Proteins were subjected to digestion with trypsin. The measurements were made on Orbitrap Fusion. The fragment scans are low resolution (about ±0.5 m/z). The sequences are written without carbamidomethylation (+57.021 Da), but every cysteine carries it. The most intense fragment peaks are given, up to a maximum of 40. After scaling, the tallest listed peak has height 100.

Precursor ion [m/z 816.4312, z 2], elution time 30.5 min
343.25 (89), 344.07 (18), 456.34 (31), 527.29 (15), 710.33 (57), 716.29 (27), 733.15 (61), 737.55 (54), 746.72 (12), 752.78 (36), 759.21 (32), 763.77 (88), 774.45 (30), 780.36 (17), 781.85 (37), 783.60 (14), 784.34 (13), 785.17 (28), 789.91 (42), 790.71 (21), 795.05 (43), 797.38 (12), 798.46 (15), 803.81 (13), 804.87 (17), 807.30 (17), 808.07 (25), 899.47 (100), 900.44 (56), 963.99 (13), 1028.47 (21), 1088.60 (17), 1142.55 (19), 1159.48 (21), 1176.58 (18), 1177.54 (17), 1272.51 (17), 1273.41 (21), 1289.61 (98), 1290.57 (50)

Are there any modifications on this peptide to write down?
No, none to report.

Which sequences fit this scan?
VLYNNEPFQALPAR 0.99

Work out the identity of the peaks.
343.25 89 y3
344.07 18 n/a
456.34 31 y4
527.29 15 y5
710.33 57 y12++
716.29 27 b6-NH3
733.15 61 n/a
737.55 54 n/a
746.72 12 n/a
752.78 36 n/a
759.21 32 n/a
763.77 88 n/a
774.45 30 n/a
780.36 17 n/a
781.85 37 n/a
783.60 14 n/a
784.34 13 n/a
785.17 28 n/a
789.91 42 n/a
790.71 21 n/a
795.05 43 n/a
797.38 12 n/a
798.46 15 n/a
803.81 13 n/a
804.87 17 n/a
807.30 17 precursor-H2O++
808.07 25 n/a
899.47 100 y8
900.44 56 y8 isotope
963.99 13 n/a
1028.47 21 y9
1088.60 17 n/a
1142.55 19 y10
1159.48 21 b10-NH3
1176.58 18 b10
1177.54 17 n/a
1272.51 17 b11-NH3
1273.41 21 n/a
1289.61 98 b11
1290.57 50 b11 isotope

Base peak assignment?
The ion y8 gives the peak at m/z 899.47; it corresponds to the last 8 residues (PFQALPAR), charge 1+.

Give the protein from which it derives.
ABC transporter ATP-binding protein (B2M23_01775, A0AAC9QRE3), residues 61 to 74 (other genes whose proteins hold it: 1).